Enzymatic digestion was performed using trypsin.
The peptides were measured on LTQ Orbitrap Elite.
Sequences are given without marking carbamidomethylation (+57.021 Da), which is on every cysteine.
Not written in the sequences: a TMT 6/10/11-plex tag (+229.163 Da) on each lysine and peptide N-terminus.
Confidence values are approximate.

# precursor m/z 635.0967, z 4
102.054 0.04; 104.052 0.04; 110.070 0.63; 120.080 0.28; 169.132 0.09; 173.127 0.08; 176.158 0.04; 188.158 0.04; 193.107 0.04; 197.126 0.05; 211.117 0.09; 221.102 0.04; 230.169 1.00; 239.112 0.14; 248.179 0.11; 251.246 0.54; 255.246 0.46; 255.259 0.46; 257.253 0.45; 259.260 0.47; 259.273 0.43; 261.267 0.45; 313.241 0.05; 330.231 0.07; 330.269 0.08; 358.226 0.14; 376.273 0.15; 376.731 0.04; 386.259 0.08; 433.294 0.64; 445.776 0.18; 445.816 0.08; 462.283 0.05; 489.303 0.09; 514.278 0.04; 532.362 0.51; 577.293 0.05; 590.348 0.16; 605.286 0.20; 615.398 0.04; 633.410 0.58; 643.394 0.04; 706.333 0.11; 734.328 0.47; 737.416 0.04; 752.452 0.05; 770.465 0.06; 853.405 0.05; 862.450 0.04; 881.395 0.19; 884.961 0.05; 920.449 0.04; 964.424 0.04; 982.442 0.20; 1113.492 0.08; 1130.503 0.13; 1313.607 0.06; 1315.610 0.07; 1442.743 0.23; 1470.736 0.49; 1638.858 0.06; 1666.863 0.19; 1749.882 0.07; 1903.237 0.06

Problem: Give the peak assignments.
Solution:
- y1+, 376.273
- y2+, 433.294
- y3+, 532.362
- y4+, 633.410
- y5+, 770.465
- b1+, 358.226
- b3+, 605.286
- b4+, 734.328
- b5+, 881.395
- b6+, 982.442
- b7+, 1113.492
- b8+, 1470.736
- b10+, 1666.863
- y4-H2O+, 615.398
- y5-H2O+, 752.452
- y5-H2O++, 376.731
- b6-H2O+, 964.424
- b11-H2O+, 1749.882
- a1+, 330.231
- a3+, 577.293
- a4+, 706.333
- a5+, 853.405
- a8+, 1442.743
- a10+, 1638.858
- internal-PV-CO, 169.132
- internal-PV, 197.126
- internal-TH-CO, 211.117
- internal-TH-H2O, 221.102
- internal-TH, 239.112
- internal-MK, 489.303
- internal-TMK, 590.348
- internal-FTMK, 737.416
- E immonium, 102.054
- M immonium, 104.052
- H immonium, 110.070
- F immonium, 120.080
- cleaved tag, 230.169

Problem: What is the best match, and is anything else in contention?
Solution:
1) QSCEFTMKPVTHTVGK (99%)

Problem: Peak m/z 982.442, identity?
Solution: mz=982.442; ion=b6+; description=the first 6 residues (QSCEFT), charge 1+

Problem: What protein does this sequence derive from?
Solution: Uncharacterized protein (MGAL_10B082051, A0A8B6HB26), residues 280 to 295.

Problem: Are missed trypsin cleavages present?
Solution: Missed sites: 0.

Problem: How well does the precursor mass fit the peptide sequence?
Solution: Expected m/z 635.1010; deviation -6.8 ppm.